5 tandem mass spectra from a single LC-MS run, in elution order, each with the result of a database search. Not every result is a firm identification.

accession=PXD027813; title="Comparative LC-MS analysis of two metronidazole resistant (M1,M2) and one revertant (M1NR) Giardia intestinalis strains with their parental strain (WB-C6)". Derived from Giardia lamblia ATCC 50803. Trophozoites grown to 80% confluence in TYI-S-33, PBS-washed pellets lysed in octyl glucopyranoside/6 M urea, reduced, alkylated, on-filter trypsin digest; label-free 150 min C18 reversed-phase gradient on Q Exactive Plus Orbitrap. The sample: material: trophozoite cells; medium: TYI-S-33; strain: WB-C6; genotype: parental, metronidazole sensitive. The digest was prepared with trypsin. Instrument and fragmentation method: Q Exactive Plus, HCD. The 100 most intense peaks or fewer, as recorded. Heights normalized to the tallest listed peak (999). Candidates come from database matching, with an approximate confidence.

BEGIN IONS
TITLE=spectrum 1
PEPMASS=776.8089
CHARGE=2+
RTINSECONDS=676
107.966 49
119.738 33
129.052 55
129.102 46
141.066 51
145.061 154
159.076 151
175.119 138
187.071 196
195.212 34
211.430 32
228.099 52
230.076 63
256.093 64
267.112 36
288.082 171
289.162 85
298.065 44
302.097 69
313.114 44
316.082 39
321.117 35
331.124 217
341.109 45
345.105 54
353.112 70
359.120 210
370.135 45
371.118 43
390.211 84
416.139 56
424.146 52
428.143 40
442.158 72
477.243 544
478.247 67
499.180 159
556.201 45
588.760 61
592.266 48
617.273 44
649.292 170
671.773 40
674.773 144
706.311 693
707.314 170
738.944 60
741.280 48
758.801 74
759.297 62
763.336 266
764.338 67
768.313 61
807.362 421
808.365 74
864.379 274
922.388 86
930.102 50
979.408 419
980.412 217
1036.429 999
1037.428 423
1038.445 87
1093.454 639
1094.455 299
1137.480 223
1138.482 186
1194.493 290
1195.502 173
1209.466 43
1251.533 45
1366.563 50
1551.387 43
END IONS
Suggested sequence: ADD[Carbamidomethyl]GTGGDTGGDSTNR
Probability correct: 0.60
Other contenders: ADDGTGGD[Carbamidomethyl]TGGDSTNR (prob. 0.10); other (prob. 0.30)
Localization is not certain.
Peak identities (best match):
159.076 → a2
175.119 → y1
187.071 → b2
230.076 → internal D[Carbamidomethyl]G
288.082 → internal DD[Carbamidomethyl]
289.162 → y2
331.124 → a3
341.109 → b3-H2O
345.105 → internal DD[Carbamidomethyl]G
359.120 → b3
390.211 → y3
416.139 → b4
477.243 → y4
478.247 → y4 13C
499.180 → b5-H2O
556.201 → b6-H2O
592.266 → y5
649.292 → y6
674.773 → y14-H2O^2+
706.311 → y7
707.314 → y7 13C
741.280 → y15^2+
807.362 → y8
808.365 → y8 13C
922.388 → y9
979.408 → y10
980.412 → y10 13C
1036.429 → y11
1037.428 → y11 13C
1137.480 → y12
1138.482 → y12 13C
1194.493 → y13
1195.502 → y13 13C
1366.563 → y14

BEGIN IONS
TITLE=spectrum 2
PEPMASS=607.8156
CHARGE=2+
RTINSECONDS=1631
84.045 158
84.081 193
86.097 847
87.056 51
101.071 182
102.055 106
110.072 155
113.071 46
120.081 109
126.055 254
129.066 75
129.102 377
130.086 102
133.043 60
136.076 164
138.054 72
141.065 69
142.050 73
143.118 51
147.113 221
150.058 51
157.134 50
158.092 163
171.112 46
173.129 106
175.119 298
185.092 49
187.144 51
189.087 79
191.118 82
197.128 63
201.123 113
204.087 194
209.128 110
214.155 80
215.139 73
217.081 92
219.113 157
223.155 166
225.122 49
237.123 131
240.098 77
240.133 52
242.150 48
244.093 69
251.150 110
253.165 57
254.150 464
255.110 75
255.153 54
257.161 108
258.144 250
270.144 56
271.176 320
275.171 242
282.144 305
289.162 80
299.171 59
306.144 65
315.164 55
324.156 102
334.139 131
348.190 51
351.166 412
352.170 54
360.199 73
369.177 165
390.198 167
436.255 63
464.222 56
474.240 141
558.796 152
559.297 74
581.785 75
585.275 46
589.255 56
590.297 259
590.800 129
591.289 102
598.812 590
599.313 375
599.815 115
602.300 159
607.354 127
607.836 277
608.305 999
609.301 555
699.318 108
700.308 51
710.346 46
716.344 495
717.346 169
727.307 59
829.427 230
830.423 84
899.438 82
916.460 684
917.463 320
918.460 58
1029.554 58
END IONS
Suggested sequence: [Carbamidomethyl]-QLSINQNANR
Probability correct: 0.60
Other contenders: other (prob. 0.40)
Peak identities:
84.045 → Q-NH3 immonium
86.097 → L/I immonium
87.056 → N immonium
101.071 → Q immonium
158.092 → a1
175.119 → y1
271.176 → a2
282.144 → b2-NH3
289.162 → y2
299.171 → b2
315.164 → internal SIN
360.199 → y3
369.177 → b3-NH3
474.240 → y4
585.275 → y5-NH3
598.812 → parent-H2O^2+
599.313 → parent-H2O^2+ 13C
599.815 → parent-H2O^2+ 13C2
602.300 → y5
699.318 → y6-NH3
716.344 → y6
717.346 → y6 13C
829.427 → y7
830.423 → y7 13C
899.438 → y8-NH3
916.460 → y8
917.463 → y8 13C
918.460 → y8 13C2

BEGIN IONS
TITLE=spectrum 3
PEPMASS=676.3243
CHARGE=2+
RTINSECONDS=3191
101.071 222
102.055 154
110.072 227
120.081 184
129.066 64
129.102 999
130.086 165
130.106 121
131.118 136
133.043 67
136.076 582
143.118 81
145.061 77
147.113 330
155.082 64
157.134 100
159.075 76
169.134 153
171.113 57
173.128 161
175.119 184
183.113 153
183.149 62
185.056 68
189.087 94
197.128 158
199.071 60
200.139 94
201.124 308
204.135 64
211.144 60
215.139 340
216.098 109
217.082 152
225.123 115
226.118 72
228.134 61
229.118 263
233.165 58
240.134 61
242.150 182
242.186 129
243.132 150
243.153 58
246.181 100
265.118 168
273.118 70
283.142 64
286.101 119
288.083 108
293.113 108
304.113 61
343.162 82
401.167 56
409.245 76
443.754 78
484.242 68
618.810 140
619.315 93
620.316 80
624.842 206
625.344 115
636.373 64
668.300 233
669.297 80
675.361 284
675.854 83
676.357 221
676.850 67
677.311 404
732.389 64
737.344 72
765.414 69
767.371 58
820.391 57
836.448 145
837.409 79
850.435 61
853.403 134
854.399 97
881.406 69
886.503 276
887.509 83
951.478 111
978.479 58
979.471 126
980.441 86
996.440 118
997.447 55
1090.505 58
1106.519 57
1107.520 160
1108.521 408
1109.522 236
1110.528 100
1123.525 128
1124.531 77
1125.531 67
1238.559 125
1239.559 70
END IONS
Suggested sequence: LDD[Carbamidomethyl]DAENLYVK
Probability correct: 0.75
Other contenders: other (prob. 0.25)
Peak identities:
102.055 → E immonium
129.102 → y1-H2O
130.086 → y1-NH3
130.106 → y1-H2O 13C
136.076 → Y immonium
147.113 → y1
201.124 → a2
229.118 → b2
246.181 → y2
401.167 → b3
409.245 → y3
636.373 → y5
765.414 → y6
836.448 → y7
951.478 → y8
1123.525 → y9
1124.531 → y9 13C
1125.531 → y9 13C2
1238.559 → y10
1239.559 → y10 13C

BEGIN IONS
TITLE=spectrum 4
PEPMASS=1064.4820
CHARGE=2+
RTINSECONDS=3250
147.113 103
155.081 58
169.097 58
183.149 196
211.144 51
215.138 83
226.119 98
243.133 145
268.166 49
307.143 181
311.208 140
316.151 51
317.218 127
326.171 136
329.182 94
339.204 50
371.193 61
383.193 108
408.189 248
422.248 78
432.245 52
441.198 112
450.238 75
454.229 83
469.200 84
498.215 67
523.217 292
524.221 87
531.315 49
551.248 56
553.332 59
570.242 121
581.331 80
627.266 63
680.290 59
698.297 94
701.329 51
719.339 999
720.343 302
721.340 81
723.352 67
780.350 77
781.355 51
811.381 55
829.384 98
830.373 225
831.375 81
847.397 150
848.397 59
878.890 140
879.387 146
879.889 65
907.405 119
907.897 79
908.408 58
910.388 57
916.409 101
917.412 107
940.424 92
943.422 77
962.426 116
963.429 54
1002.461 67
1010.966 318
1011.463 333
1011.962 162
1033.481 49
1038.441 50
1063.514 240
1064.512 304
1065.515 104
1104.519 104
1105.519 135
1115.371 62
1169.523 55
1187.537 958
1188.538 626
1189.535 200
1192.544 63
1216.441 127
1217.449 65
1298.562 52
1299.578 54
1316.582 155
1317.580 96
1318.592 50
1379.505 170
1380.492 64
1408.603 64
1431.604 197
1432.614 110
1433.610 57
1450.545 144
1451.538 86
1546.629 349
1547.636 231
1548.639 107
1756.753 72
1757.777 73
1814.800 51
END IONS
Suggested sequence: LEAGPIDDEPQDQPVDTC[Carbamidomethyl]K with an M+1 precursor
Probability correct: 0.99
Peak identities:
147.113 → y1
155.081 → internal GP
183.149 → internal PI-CO
211.144 → internal PI
215.138 → a2
226.119 → internal PQ
243.133 → b2
268.166 → internal GPI
307.143 → y2
316.151 → internal VDT
326.171 → internal PID
339.204 → internal AGPI
371.193 → b4
383.193 → internal GPID
408.189 → y3
441.198 → internal PIDD
450.238 → b5-H2O
469.200 → internal PQDQ
523.217 → y4
524.221 → y4 13C
553.332 → a6
570.242 → internal PIDDE
581.331 → b6
701.329 → y6-H2O
719.339 → y6
720.343 → y6 13C
721.340 → y6 13C2
811.381 → b8
829.384 → y7-H2O
847.397 → y7
848.397 → y7 13C
878.890 → y15^2+
879.387 → y15^2+ 13C
879.889 → y15^2+ 13C2
907.405 → y16^2+
940.424 → b9
962.426 → y8
963.429 → y8 13C
1169.523 → y10-H2O
1187.537 → y10
1188.538 → y10 13C
1189.535 → y10 13C2
1298.562 → y11-H2O
1316.582 → y11
1317.580 → y11 13C
1318.592 → y11 13C2
1431.604 → y12
1432.614 → y12 13C
1433.610 → y12 13C2
1546.629 → y13
1547.636 → y13 13C
1548.639 → y13 13C2
1756.753 → y15

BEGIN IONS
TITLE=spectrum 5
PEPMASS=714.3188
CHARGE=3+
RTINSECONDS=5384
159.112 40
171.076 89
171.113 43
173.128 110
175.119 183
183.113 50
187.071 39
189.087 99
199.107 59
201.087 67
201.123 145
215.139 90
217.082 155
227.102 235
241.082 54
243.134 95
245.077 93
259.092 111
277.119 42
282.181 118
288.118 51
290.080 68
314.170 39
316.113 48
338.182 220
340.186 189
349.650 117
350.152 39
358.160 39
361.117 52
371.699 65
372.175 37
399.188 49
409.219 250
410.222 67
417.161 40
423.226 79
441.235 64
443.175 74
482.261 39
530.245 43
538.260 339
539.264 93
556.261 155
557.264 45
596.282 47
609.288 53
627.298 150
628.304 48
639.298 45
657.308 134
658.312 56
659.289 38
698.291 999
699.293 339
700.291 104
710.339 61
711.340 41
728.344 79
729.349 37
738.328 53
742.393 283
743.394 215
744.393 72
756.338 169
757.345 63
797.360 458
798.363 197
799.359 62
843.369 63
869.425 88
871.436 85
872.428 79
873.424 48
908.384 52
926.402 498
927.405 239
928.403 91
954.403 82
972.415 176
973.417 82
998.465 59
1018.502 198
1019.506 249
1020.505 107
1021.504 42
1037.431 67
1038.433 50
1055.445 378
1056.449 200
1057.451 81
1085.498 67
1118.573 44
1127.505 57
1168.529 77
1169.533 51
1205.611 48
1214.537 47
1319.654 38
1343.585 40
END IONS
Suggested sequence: TDPELTADELEEVC[Carbamidomethyl]EAYR with an M+1 precursor
Probability correct: 0.99
Peak identities:
175.119 → y1
187.071 → internal AD
189.087 → a2
199.107 → internal PE-CO
201.087 → internal EA
215.139 → internal LT
217.082 → b2
227.102 → internal PE
241.082 → internal EE-H2O
243.134 → internal EL
245.077 → internal DE
259.092 → internal EE
288.118 → internal TAD
290.080 → internal C[Carbamidomethyl]E
316.113 → internal ADE
338.182 → y2
340.186 → internal PEL
349.650 → y5^2+
350.152 → y5^2+ 13C
358.160 → internal DEL
361.117 → internal C[Carbamidomethyl]EA
372.175 → internal ELE
399.188 → y6^2+
409.219 → y3
410.222 → y3 13C
417.161 → internal TADE
441.235 → internal PELT
443.175 → b4
538.260 → y4
539.264 → y4 13C
556.261 → b5
557.264 → b5 13C
627.298 → internal PELTAD
628.304 → internal PELTAD 13C
639.298 → b6-H2O
657.308 → b6
658.312 → b6 13C
698.291 → y5
699.293 → y5 13C
700.291 → y5 13C2
710.339 → b7-H2O
711.340 → b7-H2O 13C
728.344 → b7
729.349 → b7 13C
797.360 → y6
798.363 → y6 13C
799.359 → y6 13C2
843.369 → b8
908.384 → y7-H2O
926.402 → y7
927.405 → y7 13C
928.403 → y7 13C2
954.403 → b9-H2O
972.415 → b9
973.417 → b9 13C
1037.431 → y8-H2O
1038.433 → y8-H2O 13C
1055.445 → y8
1056.449 → y8 13C
1057.451 → y8 13C2
1085.498 → b10
1168.529 → y9
1169.533 → y9 13C
1214.537 → b11
1343.585 → b12